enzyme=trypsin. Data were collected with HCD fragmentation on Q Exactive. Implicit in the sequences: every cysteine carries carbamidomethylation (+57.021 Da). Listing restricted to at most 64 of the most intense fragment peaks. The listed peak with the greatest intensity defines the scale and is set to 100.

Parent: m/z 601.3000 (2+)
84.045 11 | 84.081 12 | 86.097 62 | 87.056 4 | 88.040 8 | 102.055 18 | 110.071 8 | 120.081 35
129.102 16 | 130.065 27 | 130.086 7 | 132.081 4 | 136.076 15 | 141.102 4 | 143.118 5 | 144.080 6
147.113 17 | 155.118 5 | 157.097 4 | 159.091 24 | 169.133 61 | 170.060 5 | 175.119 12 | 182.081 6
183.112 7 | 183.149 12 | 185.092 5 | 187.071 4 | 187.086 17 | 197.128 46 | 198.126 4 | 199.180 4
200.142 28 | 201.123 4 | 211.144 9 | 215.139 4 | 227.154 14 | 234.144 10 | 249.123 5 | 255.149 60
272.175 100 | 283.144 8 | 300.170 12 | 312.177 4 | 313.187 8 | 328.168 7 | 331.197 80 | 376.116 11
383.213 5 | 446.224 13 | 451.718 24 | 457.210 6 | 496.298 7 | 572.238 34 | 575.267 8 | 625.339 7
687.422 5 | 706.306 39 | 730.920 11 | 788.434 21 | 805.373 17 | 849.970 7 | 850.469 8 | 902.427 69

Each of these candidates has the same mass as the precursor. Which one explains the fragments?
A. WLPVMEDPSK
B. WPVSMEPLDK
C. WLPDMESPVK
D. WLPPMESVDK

A, which is WLPVMEDPSK.

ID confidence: near certain, 99%
Peak assignments:
272.175 → a2
331.197 → y3
902.427 → y8
86.097 → immonium L/I
169.133 → int PV-CO
197.128 → int PV
706.306 → y6
572.238 → int PVMED
159.091 → immonium W
451.718 → y8++
102.055 → immonium E
805.373 → y7
147.113 → y1
129.102 → y1-H2O
446.224 → y4
300.170 → b2
84.081 → immonium K-NH3
183.149 → int LP-CO
376.116 → int MED
84.045 → immonium E-H2O
234.144 → y2
211.144 → int LP
575.267 → y5
313.187 → y3-H2O
88.040 → immonium D
328.168 → int PVM
130.086 → y1-NH3
457.210 → int PVME
185.092 → int PS
157.097 → int PS-CO